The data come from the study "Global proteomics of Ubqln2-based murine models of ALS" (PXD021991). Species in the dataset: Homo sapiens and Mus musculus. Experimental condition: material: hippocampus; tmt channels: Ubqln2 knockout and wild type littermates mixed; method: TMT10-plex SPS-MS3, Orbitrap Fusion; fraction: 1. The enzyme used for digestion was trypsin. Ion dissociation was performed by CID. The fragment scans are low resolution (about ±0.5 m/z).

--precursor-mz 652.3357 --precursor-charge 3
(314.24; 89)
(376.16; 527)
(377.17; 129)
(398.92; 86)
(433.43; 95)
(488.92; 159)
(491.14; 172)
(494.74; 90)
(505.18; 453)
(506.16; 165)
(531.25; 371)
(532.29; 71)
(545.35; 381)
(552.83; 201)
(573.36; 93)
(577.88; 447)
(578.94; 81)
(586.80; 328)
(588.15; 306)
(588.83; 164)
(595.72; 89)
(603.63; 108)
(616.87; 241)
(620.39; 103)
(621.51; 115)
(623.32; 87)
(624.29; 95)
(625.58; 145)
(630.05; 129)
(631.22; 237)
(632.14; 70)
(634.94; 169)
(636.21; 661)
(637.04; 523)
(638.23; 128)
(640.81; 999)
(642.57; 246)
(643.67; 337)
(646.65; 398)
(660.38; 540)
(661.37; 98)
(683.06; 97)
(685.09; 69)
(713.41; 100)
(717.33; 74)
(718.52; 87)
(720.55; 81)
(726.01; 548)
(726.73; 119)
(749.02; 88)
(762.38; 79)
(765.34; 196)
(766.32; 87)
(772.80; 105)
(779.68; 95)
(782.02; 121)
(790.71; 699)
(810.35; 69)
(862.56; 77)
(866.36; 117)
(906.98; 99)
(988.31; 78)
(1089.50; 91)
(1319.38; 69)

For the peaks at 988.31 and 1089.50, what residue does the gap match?
Peak-to-peak difference 101.19; matches threonine (T), residue mass 101.05.

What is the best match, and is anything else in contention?
  [TMT6plex]-STLPDMNTTEMEK[TMT6plex] - confident

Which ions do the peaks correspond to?
376.16 y1 +K[TMT6plex]; 505.18 y2 +E; 636.21 y3 +M; 765.34 y4 +E; 866.36 y5 +T; 531.25 b3 +[TMT6plex]-STL; 988.31 b7; 494.74 b7 2+; 1089.50 b8 +T; 545.35 b8 2+; 595.72 b9 2+ +T; 1319.38 b10 +E; 660.38 b10 2+; 726.01 b11 2+ +M; 790.71 b12 2+ +E; 586.80 b9-H2O 2+; 377.17 y1 M+1; 506.16 y2 M+1; 766.32 y4 M+1

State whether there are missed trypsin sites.
Missed sites: 0.

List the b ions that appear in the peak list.
b3, b7, b8, b9, b10, b11 and b12.